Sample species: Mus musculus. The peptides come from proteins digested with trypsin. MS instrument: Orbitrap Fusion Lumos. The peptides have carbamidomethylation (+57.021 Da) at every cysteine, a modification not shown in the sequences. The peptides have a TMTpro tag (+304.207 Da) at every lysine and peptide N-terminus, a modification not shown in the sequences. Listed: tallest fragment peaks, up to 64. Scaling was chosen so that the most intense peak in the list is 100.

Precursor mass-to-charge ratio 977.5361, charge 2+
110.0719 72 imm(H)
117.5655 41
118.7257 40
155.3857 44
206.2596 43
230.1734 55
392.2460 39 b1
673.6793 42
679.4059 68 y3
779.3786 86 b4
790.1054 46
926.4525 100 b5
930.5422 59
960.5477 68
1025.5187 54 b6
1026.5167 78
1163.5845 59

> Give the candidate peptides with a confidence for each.
SEEEFVHINNK
P(correct): 99%
Other contenders: none found

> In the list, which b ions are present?
b1, b4, b5 and b6.

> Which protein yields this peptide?
Lysine--tRNA ligase (Kars1, Q99MN1), residues 163 to 173.